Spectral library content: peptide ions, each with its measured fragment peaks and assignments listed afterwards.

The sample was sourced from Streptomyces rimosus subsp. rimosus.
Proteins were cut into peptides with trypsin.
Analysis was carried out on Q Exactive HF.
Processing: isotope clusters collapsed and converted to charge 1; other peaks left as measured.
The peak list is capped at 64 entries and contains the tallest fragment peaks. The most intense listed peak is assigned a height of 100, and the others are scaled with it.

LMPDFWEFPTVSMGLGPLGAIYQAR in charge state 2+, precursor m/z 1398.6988
1730.9297 (int. 100) y17,
1433.7601 (int. 34) y14,
1878.9998 (int. 24),
1045.5800 (int. 15) y10,
675.2770 (int. 15) internal PDFWE,
1215.6917 (int. 13) y12,
822.3463 (int. 12) internal PDFWEF,
360.1562 (int. 12) internal PDF,
2008.0442 (int. 9),
1346.7278 (int. 9) y13,
988.5610 (int. 7) y9,
1878.0153 (int. 7) y18,
537.2807 (int. 6) y4,
213.0877 (int. 6) internal PD,
546.2353 (int. 6) internal PDFW,
788.3635 (int. 5),
518.2436 (int. 5),
935.4286 (int. 5),
463.1999 (int. 5) internal FWE,
2009.0168 (int. 5),
1633.8831 (int. 5) y16,
1532.8287 (int. 5) y15,
2194.1260 (int. 4),
778.4277 (int. 4) y7,
647.2866 (int. 4),
2007.0723 (int. 4),
919.4034 (int. 4) b7,
650.3674 (int. 4) y5,
794.3536 (int. 3),
2194.1050 (int. 3),
1713.9233 (int. 3) y17-NH3,
657.2691 (int. 2),
1880.9794 (int. 2),
1066.4666 (int. 2) b8,
721.4022 (int. 2) y6,
334.1559 (int. 2) internal FW,
907.4322 (int. 2),
246.1568 (int. 2) y2,
990.4886 (int. 2),
1159.6840 (int. 2),
332.1608 (int. 2),
1101.5157 (int. 2),
843.4012 (int. 2),
245.1331 (int. 2) b2,
1067.4829 (int. 2),
1158.6671 (int. 2) y11,
377.1837 (int. 2),
374.2146 (int. 2) y3,
316.1307 (int. 2) internal WE,
742.3497 (int. 2),
659.3184 (int. 2),
629.2719 (int. 2),
217.1373 (int. 2) a2,
1989.0181 (int. 1) y19-H2O,
2341.1870 (int. 1),
576.2896 (int. 1),
500.2290 (int. 1),
1635.8700 (int. 1),
804.3369 (int. 1),
230.1135 (int. 1),
784.3967 (int. 1),
531.2625 (int. 1),
714.3685 (int. 1),
502.2438 (int. 1)
Est. probability: 0.99

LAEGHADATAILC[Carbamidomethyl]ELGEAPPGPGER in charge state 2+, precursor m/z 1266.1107
709.3637 (int. 100) y7,
1481.7095 (int. 66) y14,
1822.8696 (int. 37) b18,
1594.7917 (int. 37) y15,
1766.8798 (int. 36) y17,
1368.6268 (int. 35) y13,
1050.5226 (int. 33) b11,
780.4012 (int. 32) y8,
1665.8312 (int. 32) y16,
1837.9172 (int. 31) y18,
966.4653 (int. 27) y10,
694.3160 (int. 25) b7,
937.4382 (int. 25) b10,
2513.2102 (int. 22),
579.2899 (int. 21) b6,
765.3534 (int. 20) b8,
508.2531 (int. 20) b5,
480.2580 (int. 18) a5,
1751.8317 (int. 18) b17,
1952.9539 (int. 18) y19,
866.4006 (int. 16) b9,
2023.9941 (int. 15) y20,
1079.5496 (int. 15) y11,
1163.6086 (int. 15) b12,
919.4282 (int. 14) b10-H2O,
1208.5927 (int. 14) y12,
612.3113 (int. 13) y6,
692.3384 (int. 12) y7-NH3,
1452.6781 (int. 11) b14,
848.3896 (int. 11) b9-H2O,
1565.7672 (int. 10) b15,
909.4438 (int. 9) y9,
551.2937 (int. 9) a6,
737.3593 (int. 8) a8,
2363.2546 (int. 8),
2161.0464 (int. 7) y21,
458.2366 (int. 7) y4,
175.1192 (int. 7) y1,
515.2579 (int. 6) y5,
2218.0640 (int. 6) y22,
1667.8191 (int. 6),
1032.5121 (int. 5) b11-H2O,
324.1307 (int. 4) internal EGH,
1022.5279 (int. 4) a11,
2347.1060 (int. 4) y23,
395.1665 (int. 4) internal AEGH,
2495.2163 (int. 3),
535.2505 (int. 3) internal PPGPGE,
649.3312 (int. 3),
316.1505 (int. 3),
1323.6385 (int. 3) b13,
581.2291 (int. 3),
1805.8611 (int. 3),
553.2520 (int. 3),
381.1516 (int. 3) internal GHAD,
466.2039 (int. 3),
838.4033 (int. 3) a9,
676.3057 (int. 3) b7-H2O,
691.3529 (int. 3) y7-H2O,
298.1396 (int. 3) internal EAP,
1622.7853 (int. 2) b16,
2005.9810 (int. 2) y20-H2O,
753.3173 (int. 2),
510.1952 (int. 2)
Est. probability: 0.99

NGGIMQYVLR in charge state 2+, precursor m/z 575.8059
809.4354 (int. 100) y6,
213.0875 (int. 82),
86.0972 (int. 78) immonium L/I,
839.4051 (int. 73),
229.0938 (int. 60) b3,
172.0720 (int. 56) b2,
175.1194 (int. 46) y1,
678.3950 (int. 38) y5,
110.0718 (int. 28),
550.3377 (int. 27) y4,
185.0923 (int. 19),
88.0401 (int. 18),
1046.5485 (int. 17),
979.5439 (int. 16) y8,
120.0813 (int. 16),
393.2255 (int. 15),
922.5195 (int. 14) y7,
104.0535 (int. 12) immonium M,
742.3516 (int. 11),
136.0762 (int. 11) immonium Y,
312.1560 (int. 11),
288.2036 (int. 10) y2,
387.2716 (int. 10) y3,
274.1882 (int. 10),
159.0922 (int. 10),
87.0561 (int. 9) a1,
212.0668 (int. 9) b3-NH3,
144.0770 (int. 8) a2,
817.4295 (int. 8),
1036.5660 (int. 8) y9,
297.1553 (int. 8),
84.0451 (int. 7) immonium Q-NH3,
579.2914 (int. 7),
129.1027 (int. 7),
143.1183 (int. 7),
423.1705 (int. 7) internal MQY,
158.0927 (int. 7) y1-NH3,
260.1068 (int. 7) internal MQ,
314.1824 (int. 7) a4,
661.3695 (int. 7) y5-NH3,
1053.5089 (int. 6),
342.1769 (int. 6) b4,
102.0557 (int. 6),
938.4756 (int. 6),
130.0656 (int. 6),
634.3026 (int. 5),
385.2577 (int. 5),
101.0716 (int. 5) immonium Q,
185.1654 (int. 5) internal VL-CO,
271.1778 (int. 5) y2-NH3,
233.1290 (int. 5),
127.0505 (int. 5),
213.1596 (int. 5) internal VL,
112.0876 (int. 4) immonium R-NH3,
197.1290 (int. 4),
228.1348 (int. 4) internal GGI,
462.2514 (int. 4),
215.1389 (int. 4),
116.0710 (int. 4),
747.3890 (int. 4),
792.4081 (int. 4) y6-NH3,
169.1337 (int. 4),
498.3447 (int. 4),
557.3107 (int. 4)
Est. probability: 0.99

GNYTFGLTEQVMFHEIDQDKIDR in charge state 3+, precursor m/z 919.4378
1838.9688 (int. 100),
2321.1316 (int. 49) y19,
2175.0637 (int. 48),
2004.9614 (int. 35),
1546.7347 (int. 28) y12,
1268.6263 (int. 28) y10,
2423.1819 (int. 26),
1609.8407 (int. 24),
774.4106 (int. 20) y6,
1131.5704 (int. 19) y9,
1416.7012 (int. 16),
531.3285 (int. 15) y4,
889.4376 (int. 14) y7,
1002.5020 (int. 10),
2118.0481 (int. 10),
865.4501 (int. 10),
1226.5981 (int. 9),
1087.5522 (int. 9) y18²⁺,
401.1490 (int. 9),
335.1357 (int. 8) b3,
1645.8086 (int. 8) y13,
201.1238 (int. 8),
1415.7139 (int. 8) y11,
290.1143 (int. 8),
921.4663 (int. 7),
229.1172 (int. 7),
1774.8811 (int. 7),
217.0826 (int. 7),
1820.9453 (int. 7),
1176.6411 (int. 7),
758.3904 (int. 6),
473.2741 (int. 6),
952.4521 (int. 6),
1029.5057 (int. 6),
1113.5125 (int. 6) b19²⁺,
1210.6144 (int. 6),
1157.5708 (int. 6),
272.1699 (int. 5),
1130.5854 (int. 5),
191.0804 (int. 5),
729.3871 (int. 5),
1044.5118 (int. 5),
418.1733 (int. 5) b4-H2O,
1117.5457 (int. 5),
1004.5038 (int. 4),
548.2142 (int. 4),
1079.5446 (int. 4),
391.1633 (int. 4),
242.1868 (int. 4),
520.2221 (int. 4),
306.1429 (int. 4),
436.1835 (int. 4) b4,
876.4427 (int. 4),
213.1595 (int. 4),
452.2897 (int. 4),
852.4679 (int. 4),
227.1024 (int. 4),
419.1630 (int. 4) b4-NH3,
878.9321 (int. 4) y14-NH3²⁺,
359.1613 (int. 4),
1016.4978 (int. 4),
237.1227 (int. 4),
265.1187 (int. 4),
759.3755 (int. 3)
Est. probability: 0.99